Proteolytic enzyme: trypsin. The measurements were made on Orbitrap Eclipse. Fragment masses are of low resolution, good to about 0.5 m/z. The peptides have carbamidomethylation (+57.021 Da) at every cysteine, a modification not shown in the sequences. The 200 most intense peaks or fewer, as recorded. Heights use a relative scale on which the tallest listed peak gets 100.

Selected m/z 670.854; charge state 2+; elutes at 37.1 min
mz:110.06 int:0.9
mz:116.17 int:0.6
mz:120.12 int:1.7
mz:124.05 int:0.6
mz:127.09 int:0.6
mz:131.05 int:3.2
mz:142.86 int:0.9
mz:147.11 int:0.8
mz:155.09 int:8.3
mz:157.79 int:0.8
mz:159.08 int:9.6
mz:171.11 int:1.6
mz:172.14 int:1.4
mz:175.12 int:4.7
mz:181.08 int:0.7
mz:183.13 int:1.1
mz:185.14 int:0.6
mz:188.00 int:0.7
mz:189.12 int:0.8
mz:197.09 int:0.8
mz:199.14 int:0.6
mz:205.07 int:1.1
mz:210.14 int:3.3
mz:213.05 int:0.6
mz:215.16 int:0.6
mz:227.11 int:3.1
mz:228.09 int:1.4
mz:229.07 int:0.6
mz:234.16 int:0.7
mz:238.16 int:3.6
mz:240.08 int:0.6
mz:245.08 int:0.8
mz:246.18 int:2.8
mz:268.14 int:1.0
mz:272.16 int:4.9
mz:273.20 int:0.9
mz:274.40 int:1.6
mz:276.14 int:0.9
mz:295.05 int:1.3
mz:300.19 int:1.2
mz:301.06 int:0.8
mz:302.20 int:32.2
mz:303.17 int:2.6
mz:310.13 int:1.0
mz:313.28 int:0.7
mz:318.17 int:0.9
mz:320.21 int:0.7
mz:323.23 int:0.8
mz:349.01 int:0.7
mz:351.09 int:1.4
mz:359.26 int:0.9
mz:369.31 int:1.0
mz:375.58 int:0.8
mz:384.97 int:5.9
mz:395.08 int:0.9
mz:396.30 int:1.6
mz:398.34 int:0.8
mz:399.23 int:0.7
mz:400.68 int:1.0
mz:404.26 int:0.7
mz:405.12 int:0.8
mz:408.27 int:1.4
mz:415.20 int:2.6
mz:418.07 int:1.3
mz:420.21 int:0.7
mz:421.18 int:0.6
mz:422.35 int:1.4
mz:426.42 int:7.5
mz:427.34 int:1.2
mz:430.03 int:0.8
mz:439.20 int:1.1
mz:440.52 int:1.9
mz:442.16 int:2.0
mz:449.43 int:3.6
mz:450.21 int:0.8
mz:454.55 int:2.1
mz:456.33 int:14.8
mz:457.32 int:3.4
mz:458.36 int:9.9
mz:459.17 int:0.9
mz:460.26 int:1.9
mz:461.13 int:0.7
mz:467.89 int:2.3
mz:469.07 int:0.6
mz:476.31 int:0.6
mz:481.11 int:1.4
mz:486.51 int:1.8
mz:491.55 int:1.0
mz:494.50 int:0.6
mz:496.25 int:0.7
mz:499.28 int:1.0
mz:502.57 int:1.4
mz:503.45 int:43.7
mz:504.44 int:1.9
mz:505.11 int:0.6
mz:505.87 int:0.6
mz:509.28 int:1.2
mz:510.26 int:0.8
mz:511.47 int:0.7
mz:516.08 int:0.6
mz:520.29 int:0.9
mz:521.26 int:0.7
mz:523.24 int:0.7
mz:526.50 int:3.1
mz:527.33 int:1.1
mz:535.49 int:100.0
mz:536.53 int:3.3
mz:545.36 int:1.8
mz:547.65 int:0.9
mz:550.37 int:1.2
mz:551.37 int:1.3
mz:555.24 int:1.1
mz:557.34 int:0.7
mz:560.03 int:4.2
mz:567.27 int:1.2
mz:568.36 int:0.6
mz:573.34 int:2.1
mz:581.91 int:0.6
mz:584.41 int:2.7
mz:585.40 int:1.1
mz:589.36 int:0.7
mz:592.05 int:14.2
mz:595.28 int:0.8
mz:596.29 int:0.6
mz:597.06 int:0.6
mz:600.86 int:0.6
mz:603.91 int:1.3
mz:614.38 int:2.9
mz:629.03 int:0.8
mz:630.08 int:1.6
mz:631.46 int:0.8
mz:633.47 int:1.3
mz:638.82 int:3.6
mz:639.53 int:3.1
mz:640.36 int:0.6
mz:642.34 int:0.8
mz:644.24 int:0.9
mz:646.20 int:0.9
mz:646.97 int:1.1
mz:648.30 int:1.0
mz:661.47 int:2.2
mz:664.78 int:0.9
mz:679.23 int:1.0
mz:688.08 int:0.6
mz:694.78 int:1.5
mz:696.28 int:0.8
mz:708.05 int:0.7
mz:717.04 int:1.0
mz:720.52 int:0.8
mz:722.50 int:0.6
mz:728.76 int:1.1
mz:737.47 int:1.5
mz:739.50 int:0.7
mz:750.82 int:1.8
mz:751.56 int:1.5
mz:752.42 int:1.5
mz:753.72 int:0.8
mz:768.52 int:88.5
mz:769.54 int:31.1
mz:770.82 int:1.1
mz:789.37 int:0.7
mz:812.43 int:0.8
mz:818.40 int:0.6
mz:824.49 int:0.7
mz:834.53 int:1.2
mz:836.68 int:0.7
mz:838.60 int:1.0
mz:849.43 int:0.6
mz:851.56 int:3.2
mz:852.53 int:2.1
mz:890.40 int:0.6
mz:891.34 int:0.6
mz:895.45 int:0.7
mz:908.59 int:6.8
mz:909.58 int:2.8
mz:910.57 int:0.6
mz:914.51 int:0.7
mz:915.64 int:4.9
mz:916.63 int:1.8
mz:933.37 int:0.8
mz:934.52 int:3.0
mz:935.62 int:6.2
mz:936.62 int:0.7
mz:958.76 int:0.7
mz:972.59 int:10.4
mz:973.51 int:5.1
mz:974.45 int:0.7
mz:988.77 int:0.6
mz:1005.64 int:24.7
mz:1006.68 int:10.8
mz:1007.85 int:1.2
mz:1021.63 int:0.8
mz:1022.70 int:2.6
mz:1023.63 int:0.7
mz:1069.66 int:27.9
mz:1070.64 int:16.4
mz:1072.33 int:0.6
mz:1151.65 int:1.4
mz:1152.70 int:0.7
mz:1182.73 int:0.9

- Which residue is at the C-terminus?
  Arginine (R).

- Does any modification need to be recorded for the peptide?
  Yes, the peptide has oxidation on M6.

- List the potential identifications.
  SALPGM(+15.99)PSQPLAR
Certainty: confident, 99%

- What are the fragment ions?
  131.05 = a2; 159.08 = b2; 175.12 = y1; 246.18 = y2; 272.16 = b3; 384.97 = y7++; 426.42 = b5; 427.34 = b5 M+1; 456.33 = y4; 457.32 = y4 M+1; 458.36 = y8++; 535.49 = y10++; 573.34 = b6; 584.41 = y5; 585.40 = y5 M+1; 592.05 = y11++; 768.52 = y7; 769.54 = y7 M+1; 915.64 = y8; 916.63 = y8 M+1; 972.59 = y9; 973.51 = y9 M+1; 1069.66 = y10; 1070.64 = y10 M+1

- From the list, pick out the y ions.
  y1, y2, y4, y5, y7, y8, y9, y10 and y11.